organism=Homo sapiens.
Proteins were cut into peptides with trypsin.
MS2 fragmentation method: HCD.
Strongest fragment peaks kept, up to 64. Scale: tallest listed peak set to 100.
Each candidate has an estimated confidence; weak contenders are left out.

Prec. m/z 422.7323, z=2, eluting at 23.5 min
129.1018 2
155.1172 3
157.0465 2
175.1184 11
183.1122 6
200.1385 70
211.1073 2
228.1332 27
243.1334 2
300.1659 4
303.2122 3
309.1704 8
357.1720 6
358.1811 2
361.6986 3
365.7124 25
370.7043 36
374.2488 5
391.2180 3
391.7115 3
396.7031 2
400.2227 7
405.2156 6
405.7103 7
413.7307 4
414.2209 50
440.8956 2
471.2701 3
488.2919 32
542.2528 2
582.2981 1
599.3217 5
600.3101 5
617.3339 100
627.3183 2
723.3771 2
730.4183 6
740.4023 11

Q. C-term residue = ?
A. That is arginine (R).

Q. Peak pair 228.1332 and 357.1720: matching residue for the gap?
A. The gap equals 129.0388 and corresponds to glutamate (E), which has a residue mass of 129.0426.

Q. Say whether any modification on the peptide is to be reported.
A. Modifications to report: none.

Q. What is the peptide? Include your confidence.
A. NLENAKR, probability 99%

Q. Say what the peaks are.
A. 617.3339 -> y5; 200.1385 -> a2; 414.2209 -> p-NH3²⁺; 488.2919 -> y4; 228.1332 -> b2; 365.7124 -> y6²⁺; 175.1184 -> y1; 309.1704 -> y5²⁺; 357.1720 -> b3; 730.4183 -> y6; 600.3101 -> y5-NH3; 599.3217 -> y5-H2O; 374.2488 -> y3; 300.1659 -> y5-H2O²⁺; 413.7307 -> p-H2O²⁺; 471.2701 -> y4-NH3; 303.2122 -> y2; 211.1073 -> b2-NH3; 542.2528 -> b5; 243.1334 -> internal LE

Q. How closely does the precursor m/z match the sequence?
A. m/z calculated: 422.7354. Resulting error: -7.4 ppm.

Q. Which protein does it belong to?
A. 4'-phosphopantetheine phosphatase (PANK4, Q9NVE7), residues 30 to 36.